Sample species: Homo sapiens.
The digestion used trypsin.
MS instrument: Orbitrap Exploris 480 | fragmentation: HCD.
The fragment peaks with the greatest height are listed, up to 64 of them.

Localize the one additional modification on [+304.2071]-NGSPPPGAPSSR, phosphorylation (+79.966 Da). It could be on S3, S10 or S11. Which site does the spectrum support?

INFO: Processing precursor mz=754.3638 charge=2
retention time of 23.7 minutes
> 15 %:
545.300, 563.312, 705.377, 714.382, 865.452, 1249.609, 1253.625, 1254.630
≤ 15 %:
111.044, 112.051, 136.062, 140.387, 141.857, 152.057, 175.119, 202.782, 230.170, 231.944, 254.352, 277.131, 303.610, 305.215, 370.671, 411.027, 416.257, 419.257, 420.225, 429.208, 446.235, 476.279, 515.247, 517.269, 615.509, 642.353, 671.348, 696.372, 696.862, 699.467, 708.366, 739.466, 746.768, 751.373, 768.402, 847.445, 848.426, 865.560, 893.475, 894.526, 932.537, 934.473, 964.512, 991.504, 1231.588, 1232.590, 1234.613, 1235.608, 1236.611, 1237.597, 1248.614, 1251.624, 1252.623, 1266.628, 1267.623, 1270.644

Modification at S3 explains y7 at 671.348, y8 at 768.402 and y9 at 865.452; modification at S10 does not. Placement on S3 fits y7 at 671.348, y8 at 768.402 and y9 at 865.452; placement on S11 does not. It sits on S3: [+304.2071]-NGS[+79.9663]PPPGAPSSR.

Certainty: 99%
Labelled peaks:
y9	865.452
parent-H3PO4++	705.377
b3-H3PO4	545.300
y8	768.402
y7	671.348
y4	446.235
b1	419.257
y9-NH3	848.426
y1	175.119
y9-H2O	847.445
b2	476.279
y8-NH3	751.373
whole tag	305.215
b4-H3PO4	642.353
y4-NH3	429.208
y10-H3PO4	934.473
y11-H3PO4	991.504
b8-H3PO4	964.512
internal PPPGA	420.225
b7-H3PO4	893.475
y5	517.269